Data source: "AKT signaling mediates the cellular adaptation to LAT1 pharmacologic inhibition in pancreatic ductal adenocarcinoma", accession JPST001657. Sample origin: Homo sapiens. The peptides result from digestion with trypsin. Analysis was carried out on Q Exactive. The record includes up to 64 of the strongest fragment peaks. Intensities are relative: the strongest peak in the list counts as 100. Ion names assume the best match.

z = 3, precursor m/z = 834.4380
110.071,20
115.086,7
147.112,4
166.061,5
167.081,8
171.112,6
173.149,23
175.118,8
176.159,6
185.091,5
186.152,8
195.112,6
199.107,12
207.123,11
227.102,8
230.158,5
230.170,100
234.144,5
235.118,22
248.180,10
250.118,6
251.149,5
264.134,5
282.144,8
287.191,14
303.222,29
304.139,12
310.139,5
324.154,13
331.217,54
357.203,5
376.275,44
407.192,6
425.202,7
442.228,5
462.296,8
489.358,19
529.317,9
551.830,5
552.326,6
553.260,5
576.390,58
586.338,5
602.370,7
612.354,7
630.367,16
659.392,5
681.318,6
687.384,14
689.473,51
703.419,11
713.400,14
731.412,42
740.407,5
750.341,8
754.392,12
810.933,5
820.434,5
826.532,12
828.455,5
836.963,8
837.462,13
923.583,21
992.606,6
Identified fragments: 110.071 (immonium H); 171.112 (int(PT-CO)); 195.112 (int(PP)); 199.107 (int(PT)); 207.123 (int(PH-CO)); 227.102 (int(PE)); 230.170 (whole tag); 235.118 (int(PH)); 251.149 (int(HL)); 303.222 (a1); 324.154 (int(PPE)); 331.217 (b1); 376.275 (y1); 425.202 (int(TPPE)); 462.296 (y6++); 489.358 (y2); 529.317 (b3); 553.260 (int(PPETQ)); 576.390 (y3); 602.370 (a4); 612.354 (b4-H2O); 630.367 (b4); 681.318 (int(PPETQQ)); 689.473 (y4); 703.419 (a5); 713.400 (b5-H2O); 731.412 (b5); 826.532 (y5); 836.963 (y13-H3PO4++); 837.462 (y13-H3PO4++ iso1); 923.583 (y6); 992.606 (y7-H3PO4)
Proposed peptide: [TMT6plex]-TPTTTPPETQQS[Phospho]PHLSLK[TMT6plex] (confidence 95%) / [TMT6plex]-TPTTTPPET[Phospho]QQSPHLSLK[TMT6plex] (confidence 5%)
Modifications: a TMT 6/10/11-plex tag on the N-terminus, phosphorylation on S12 and a TMT 6/10/11-plex tag on K18; Molecular formula: C101[13C]8H180N25[15N]2O37P; Calculated mass: 2500.2980 Da; Backbone bonds with an ion: 10 of 17; Protein match: Shugoshin 1 (SGO1, Q5FBB7); Location: 425-442; Measured neutral mass: 2500.292 Da; Residues whose order the peaks leave open: P2-T3, P6-S12